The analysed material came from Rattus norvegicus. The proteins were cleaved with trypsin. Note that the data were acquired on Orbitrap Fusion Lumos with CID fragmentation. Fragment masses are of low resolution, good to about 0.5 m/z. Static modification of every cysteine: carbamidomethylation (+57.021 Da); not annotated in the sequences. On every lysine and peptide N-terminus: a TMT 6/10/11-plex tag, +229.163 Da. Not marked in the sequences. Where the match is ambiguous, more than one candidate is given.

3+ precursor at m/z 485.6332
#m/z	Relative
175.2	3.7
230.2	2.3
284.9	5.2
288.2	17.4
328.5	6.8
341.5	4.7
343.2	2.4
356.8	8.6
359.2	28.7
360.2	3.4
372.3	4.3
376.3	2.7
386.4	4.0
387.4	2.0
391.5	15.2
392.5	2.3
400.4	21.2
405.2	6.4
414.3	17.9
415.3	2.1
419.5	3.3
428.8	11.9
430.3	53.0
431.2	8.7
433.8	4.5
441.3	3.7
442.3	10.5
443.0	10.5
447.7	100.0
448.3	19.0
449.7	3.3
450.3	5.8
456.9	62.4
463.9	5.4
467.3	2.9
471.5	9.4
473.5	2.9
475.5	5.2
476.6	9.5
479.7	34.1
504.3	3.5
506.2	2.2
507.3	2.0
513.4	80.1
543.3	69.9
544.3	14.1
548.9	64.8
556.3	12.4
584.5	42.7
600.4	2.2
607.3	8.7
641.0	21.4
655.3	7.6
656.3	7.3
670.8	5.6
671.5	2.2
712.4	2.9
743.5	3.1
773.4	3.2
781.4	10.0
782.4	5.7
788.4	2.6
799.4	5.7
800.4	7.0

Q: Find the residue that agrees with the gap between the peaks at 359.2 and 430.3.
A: Delta = 71.1; match: alanine (A) (residue mass 71.0).

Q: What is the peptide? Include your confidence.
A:
* ASPAVGSILAAIR, 0.99

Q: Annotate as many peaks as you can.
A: y1 = 175.2 | y2 = 288.2 | b6++ = 356.8 | y3 = 359.2 | y7++ = 372.3 | b7-H2O++ = 391.5 | b7++ = 400.4 | y4 = 430.3 | y4 13C = 431.2 | b8-H2O++ = 447.7 | y9++ = 450.3 | b8++ = 456.9 | b3-H2O = 467.3 | precursor-H2O+++ = 479.7 | b9++ = 513.4 | y5 = 543.3 | y5 13C = 544.3 | b10++ = 548.9 | b4 = 556.3 | b11++ = 584.5 | b12++ = 641.0 | b5 = 655.3 | b6 = 712.4 | y7 = 743.5 | b7-H2O = 781.4 | b7-H2O 13C = 782.4 | b7 = 799.4 | y8 = 800.4

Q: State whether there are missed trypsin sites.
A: Count: 0.